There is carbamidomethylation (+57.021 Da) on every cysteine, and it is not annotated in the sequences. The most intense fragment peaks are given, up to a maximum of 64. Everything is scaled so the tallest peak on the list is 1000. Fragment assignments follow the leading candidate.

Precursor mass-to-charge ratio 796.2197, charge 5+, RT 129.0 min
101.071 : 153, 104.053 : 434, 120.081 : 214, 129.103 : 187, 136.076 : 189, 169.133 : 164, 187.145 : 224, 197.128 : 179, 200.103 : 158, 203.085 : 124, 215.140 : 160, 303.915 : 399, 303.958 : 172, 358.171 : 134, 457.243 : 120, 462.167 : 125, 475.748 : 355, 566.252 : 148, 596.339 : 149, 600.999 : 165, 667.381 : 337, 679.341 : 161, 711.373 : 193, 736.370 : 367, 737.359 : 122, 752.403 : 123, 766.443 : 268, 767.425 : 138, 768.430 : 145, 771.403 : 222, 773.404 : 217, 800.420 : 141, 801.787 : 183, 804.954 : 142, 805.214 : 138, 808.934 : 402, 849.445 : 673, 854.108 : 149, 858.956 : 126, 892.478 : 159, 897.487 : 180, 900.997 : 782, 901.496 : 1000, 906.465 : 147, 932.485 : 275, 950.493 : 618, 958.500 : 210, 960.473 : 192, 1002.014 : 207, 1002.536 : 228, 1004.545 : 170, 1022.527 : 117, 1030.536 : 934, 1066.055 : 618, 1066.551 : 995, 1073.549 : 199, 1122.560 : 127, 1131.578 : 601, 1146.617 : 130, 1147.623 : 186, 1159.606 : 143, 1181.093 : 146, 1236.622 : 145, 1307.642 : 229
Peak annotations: {"901.496": "y16²⁺ isotope", "1066.551": "y20²⁺ isotope", "1030.536": "y19²⁺", "900.997": "y16²⁺", "849.445": "b8", "950.493": "b9", "1066.055": "y20²⁺", "1131.578": "y21²⁺", "104.053": "imm(M)", "808.934": "b16²⁺", "736.370": "b7", "475.748": "b9²⁺", "932.485": "b9-H2O", "1307.642": "y11", "187.145": "IT-CO internal", "773.404": "b15²⁺", "120.081": "imm(F)", "958.500": "y17²⁺", "1002.014": "y18²⁺", "1073.549": "y9", "960.473": "y8", "136.076": "imm(Y)", "129.103": "y1-H2O", "197.128": "PV internal", "600.999": "y16³⁺", "169.133": "PV-CO internal", "679.341": "b6", "215.140": "IT internal", "892.478": "y16-NH3²⁺", "200.103": "AQ internal", "101.071": "imm(Q)", "596.339": "PVLSAQ internal", "854.108": "y24³⁺", "566.252": "b5", "1181.093": "y22²⁺", "1236.622": "y10", "800.420": "b16-NH3²⁺", "767.425": "y13²⁺", "358.171": "SAQA internal", "1146.617": "b11", "1122.560": "y21-H2O²⁺", "203.085": "MA internal", "1022.527": "b21-H2O²⁺"}
Candidate: VAEHELGITPVLSAQAVMAGSDPLGLIAYLSHFHSAFK
Assignment confidence: 99%
Alternative assignments: nothing close
Modified residues: none
Molecular formula: C182H282N46O52S
Theoretical neutral mass: 3976.0557 Da
Precursor error: +1.6 ppm
Cleavages seen: 20 of 37
From protein: [F-actin]-monooxygenase MICAL1 (Mical1, Q8VDP3)
Position in protein: 574-611
Neutral mass: 3976.062 Da
Residues the ladder does not order: V1-E5, P10-V11, L12-A14, P23-G25, S31-K38

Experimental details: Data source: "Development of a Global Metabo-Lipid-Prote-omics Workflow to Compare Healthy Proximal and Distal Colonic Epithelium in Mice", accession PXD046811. The sample derives from Mus musculus. Enzymatic digestion was performed using trypsin. The spectra come from Q Exactive HF-X, and fragmentation was by HCD.